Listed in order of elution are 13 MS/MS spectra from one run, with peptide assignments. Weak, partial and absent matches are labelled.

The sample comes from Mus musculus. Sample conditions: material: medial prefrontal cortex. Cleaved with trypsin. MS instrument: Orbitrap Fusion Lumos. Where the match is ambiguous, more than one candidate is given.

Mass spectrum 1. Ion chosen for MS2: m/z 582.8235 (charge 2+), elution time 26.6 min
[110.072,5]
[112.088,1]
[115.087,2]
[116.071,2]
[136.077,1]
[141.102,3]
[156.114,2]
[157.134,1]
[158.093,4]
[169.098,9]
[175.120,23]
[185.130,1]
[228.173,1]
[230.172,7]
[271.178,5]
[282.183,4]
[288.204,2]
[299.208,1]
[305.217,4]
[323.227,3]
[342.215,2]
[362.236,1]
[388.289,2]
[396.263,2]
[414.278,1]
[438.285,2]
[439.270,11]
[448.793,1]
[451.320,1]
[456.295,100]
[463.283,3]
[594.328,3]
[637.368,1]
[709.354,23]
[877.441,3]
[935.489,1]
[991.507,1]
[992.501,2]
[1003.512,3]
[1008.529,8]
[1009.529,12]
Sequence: [TMTpro]-GTMDPALR (0.90)
Error: +2.7 ppm
Matched intensity: 77%
Observed mass: 1163.632 Da
Labelled peaks:
* 456.295 = y4
* 175.120 = y1
* 709.354 = b4
* 439.270 = y4-NH3
* 169.098 = internal PA
* 271.178 = y2-NH3
* 305.217 = cleaved tag
* 158.093 = y1-NH3
* 282.183 = internal PAL
* 594.328 = b3
* 877.441 = b6
* 463.283 = b2
* 141.102 = internal PA-CO
* 438.285 = y4-H2O
* 342.215 = y3-NH3
* 288.204 = y2
* 362.236 = b1
* 112.088 = Imm-R-NH3
* 185.130 = internal AL
* 157.134 = internal AL-CO

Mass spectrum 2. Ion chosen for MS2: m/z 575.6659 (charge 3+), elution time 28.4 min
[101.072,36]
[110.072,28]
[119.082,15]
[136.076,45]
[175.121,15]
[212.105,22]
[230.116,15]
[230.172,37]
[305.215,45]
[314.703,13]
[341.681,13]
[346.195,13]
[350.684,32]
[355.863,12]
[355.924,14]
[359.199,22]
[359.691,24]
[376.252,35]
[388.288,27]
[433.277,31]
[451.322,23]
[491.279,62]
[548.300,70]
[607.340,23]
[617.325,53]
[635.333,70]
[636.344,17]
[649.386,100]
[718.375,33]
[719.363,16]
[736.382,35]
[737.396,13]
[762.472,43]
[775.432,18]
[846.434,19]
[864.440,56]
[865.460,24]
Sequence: unassigned
Observed mass: 1723.976 Da

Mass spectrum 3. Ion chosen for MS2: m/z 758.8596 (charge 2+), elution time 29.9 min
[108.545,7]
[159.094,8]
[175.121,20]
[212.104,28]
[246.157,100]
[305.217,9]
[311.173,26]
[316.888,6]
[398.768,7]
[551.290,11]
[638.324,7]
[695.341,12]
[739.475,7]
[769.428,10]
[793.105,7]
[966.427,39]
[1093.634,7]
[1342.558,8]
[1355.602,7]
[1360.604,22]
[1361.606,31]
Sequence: [TMTpro]-MDSGWSSTDAR (0.85)
Error: +6.5 ppm
Matched intensity: 54%
Observed mass: 1515.705 Da
Labelled peaks:
* 246.157 = y2
* 966.427 = y9
* 175.121 = y1
* 695.341 = b4
* 551.290 = b2
* 305.217 = cleaved tag
* 159.094 = Imm-W
* 638.324 = b3

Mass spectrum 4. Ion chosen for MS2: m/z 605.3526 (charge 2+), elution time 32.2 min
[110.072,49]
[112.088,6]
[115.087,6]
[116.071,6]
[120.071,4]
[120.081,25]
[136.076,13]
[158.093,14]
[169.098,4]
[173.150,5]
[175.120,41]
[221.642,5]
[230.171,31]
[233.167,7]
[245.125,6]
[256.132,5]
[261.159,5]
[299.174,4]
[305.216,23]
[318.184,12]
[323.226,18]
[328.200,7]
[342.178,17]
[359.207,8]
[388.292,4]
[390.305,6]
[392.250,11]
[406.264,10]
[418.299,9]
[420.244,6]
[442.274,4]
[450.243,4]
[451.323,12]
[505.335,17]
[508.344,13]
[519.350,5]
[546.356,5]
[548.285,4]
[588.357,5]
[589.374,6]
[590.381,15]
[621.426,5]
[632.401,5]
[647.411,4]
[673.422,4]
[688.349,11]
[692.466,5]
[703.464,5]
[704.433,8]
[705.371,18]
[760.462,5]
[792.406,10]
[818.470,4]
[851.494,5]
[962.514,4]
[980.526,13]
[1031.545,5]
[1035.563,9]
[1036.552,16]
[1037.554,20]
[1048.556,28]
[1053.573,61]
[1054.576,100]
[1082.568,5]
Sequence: [TMTpro]-ISAAGFPSR (0.80)
Observed mass: 1208.691 Da
Labelled peaks:
* 175.120 = y1
* 120.081 = Imm-F
* 305.216 = cleaved tag
* 705.371 = y7
* 342.178 = y3-NH3
* 505.335 = b2
* 158.093 = y1-NH3
* 688.349 = y7-NH3
* 792.406 = y8
* 418.299 = b1
* 704.433 = b5
* 359.207 = y3
* 245.125 = y2-NH3
* 112.088 = Imm-R-NH3
* 390.305 = a1
* 851.494 = b6
* 647.411 = b4

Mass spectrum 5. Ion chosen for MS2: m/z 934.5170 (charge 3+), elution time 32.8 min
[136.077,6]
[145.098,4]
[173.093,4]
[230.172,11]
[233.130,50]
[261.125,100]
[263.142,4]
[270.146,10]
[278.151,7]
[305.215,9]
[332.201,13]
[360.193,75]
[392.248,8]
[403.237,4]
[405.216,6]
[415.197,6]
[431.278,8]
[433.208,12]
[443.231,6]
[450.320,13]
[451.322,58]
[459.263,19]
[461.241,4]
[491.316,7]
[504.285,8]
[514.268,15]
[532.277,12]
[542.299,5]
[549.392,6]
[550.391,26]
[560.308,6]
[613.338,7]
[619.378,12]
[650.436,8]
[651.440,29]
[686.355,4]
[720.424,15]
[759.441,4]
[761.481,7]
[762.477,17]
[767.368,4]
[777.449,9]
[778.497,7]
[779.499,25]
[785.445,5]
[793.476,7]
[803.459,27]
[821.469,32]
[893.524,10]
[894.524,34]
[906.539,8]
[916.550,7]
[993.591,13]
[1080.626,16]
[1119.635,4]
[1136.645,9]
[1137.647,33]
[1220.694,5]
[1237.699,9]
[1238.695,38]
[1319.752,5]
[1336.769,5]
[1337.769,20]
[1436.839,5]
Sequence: unassigned
Observed mass: 2800.529 Da

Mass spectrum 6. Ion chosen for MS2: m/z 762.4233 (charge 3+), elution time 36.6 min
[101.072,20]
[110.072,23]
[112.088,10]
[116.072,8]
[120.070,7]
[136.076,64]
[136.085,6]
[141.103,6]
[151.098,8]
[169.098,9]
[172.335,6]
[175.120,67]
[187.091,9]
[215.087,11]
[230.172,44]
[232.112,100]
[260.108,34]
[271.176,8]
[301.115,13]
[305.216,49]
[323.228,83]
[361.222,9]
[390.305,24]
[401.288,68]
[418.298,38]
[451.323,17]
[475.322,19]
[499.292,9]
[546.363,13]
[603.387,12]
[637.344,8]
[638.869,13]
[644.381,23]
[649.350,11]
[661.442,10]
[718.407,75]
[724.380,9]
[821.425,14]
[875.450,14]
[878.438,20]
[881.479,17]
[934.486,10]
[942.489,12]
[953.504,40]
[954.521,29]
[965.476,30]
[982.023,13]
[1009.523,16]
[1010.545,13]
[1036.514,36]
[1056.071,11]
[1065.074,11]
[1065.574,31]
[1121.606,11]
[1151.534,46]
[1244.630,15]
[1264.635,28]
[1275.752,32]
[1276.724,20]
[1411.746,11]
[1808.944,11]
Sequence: no peptide assigned
Observed mass: 2284.248 Da

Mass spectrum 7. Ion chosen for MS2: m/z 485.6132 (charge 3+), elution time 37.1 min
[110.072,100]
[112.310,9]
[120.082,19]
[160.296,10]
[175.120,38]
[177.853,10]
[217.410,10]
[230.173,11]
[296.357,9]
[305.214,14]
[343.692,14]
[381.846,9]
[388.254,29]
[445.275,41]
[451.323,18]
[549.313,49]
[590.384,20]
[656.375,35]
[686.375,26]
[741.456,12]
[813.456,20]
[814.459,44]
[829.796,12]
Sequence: unknown
Observed mass: 1453.818 Da

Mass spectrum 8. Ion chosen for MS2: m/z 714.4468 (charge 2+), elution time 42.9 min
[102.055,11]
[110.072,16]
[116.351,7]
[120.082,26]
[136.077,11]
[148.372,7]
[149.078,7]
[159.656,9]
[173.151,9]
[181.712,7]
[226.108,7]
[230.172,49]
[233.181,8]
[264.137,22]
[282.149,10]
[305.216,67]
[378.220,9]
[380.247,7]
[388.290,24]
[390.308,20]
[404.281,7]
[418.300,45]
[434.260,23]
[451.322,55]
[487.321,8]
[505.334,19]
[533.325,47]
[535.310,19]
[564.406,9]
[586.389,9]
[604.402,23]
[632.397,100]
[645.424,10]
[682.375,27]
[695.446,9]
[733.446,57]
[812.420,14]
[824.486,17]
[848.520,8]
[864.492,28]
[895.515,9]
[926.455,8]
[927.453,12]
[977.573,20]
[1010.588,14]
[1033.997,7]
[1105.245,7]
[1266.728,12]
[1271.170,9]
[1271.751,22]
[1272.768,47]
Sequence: [TMTpro]-LSVEMIK[TMTpro] (0.90)
Error: +5.3 ppm
Matched intensity: 40%
Observed mass: 1426.879 Da
Labelled peaks:
* 305.216 = cleaved tag
* 733.446 = b4
* 451.322 = y1
* 418.300 = b1
* 864.492 = b5
* 604.402 = b3
* 390.308 = a1
* 977.573 = b6
* 505.334 = b2
* 824.486 = y4
* 1010.588 = y6
* 102.055 = Imm-E
* 695.446 = y3
* 586.389 = b3-H2O
* 564.406 = y2
* 487.321 = b2-H2O

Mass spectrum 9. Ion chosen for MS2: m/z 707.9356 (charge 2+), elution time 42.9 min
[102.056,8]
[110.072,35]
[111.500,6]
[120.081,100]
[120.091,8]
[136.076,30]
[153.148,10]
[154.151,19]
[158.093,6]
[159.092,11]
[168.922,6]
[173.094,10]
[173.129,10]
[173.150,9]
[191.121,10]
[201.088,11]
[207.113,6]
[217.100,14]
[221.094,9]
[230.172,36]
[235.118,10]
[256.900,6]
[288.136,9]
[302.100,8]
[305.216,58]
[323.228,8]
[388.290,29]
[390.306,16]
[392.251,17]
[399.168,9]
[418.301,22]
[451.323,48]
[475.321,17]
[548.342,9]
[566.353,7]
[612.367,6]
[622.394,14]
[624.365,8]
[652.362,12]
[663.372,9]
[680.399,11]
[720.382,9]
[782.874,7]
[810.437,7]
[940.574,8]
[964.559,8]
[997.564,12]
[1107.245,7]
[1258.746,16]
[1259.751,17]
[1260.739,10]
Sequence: [TMTpro]-IGFLNDK[TMTpro] (0.85)
Error: +6.3 ppm
Matched intensity: 42%
Observed mass: 1413.857 Da
Labelled peaks:
* 120.081 = Imm-F
* 305.216 = cleaved tag
* 451.323 = y1
* 418.301 = b1
* 475.321 = b2
* 390.306 = a1
* 622.394 = b3
* 997.564 = y6
* 680.399 = y3
* 548.342 = y2-H2O
* 663.372 = y3-NH3
* 964.559 = b6
* 566.353 = y2

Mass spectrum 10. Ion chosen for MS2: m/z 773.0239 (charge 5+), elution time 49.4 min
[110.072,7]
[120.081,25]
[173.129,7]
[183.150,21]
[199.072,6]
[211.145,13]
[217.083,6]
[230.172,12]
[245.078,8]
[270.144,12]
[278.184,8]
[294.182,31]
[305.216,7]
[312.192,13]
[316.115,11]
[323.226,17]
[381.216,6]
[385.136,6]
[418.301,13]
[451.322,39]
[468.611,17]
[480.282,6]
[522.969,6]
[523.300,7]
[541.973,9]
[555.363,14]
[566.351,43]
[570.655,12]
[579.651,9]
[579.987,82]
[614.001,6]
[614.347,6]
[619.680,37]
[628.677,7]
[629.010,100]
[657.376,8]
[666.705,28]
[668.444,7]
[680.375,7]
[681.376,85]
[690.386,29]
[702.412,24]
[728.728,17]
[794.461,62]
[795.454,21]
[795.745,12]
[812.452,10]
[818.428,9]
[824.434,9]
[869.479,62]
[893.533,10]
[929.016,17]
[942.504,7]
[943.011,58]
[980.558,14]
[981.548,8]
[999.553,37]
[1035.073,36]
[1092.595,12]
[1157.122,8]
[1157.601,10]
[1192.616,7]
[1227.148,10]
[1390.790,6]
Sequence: none found
Observed mass: 3860.083 Da

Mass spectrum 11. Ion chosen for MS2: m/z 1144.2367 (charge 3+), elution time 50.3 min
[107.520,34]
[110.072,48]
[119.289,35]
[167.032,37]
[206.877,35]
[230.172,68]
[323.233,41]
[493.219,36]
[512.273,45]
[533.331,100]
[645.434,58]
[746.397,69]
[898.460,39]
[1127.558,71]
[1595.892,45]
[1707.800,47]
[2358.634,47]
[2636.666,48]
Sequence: no reliable match
Observed mass: 3429.688 Da

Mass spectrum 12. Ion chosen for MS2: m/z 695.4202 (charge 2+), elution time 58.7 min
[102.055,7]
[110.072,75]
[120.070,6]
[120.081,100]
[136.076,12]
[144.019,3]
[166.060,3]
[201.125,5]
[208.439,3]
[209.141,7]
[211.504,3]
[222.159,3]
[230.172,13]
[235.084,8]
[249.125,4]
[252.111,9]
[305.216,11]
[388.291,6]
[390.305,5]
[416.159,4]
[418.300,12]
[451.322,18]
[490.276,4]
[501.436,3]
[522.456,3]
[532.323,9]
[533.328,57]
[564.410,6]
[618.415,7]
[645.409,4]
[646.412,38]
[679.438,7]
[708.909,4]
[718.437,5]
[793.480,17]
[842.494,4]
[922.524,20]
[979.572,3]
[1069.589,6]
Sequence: unidentified
Observed mass: 1388.826 Da
Some peaks fit a peptide that may have been co-isolated: [TMTpro]-LDIFEFLNHVEDGLK[TMTpro]DHYDIK[TMTpro], 5+, precursor 695.39. Ions: y1 451.322, b2 533.328, b3 646.412, b4 793.480, y4 842.494, b5 922.524, b6 1069.589

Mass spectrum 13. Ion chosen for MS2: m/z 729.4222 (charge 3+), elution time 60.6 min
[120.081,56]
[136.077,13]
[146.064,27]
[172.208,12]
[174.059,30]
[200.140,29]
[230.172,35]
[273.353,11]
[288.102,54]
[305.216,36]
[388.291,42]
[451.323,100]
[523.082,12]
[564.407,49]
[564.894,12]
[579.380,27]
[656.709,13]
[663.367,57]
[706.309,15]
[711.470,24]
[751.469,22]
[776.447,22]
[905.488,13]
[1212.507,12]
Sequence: [Acetyl]-MNIDDK[TMTpro]LEGLFLK[TMTpro] (0.70)
Observed mass: 2185.245 Da
Labelled peaks:
* 451.323 = y1
* 663.367 = internal DDK[TMTpro]
* 120.081 = Imm-F
* 288.102 = b2
* 564.407 = y2
* 305.216 = cleaved tag
* 174.059 = b1
* 146.064 = a1
* 711.470 = y3
* 776.447 = internal IDDK[TMTpro]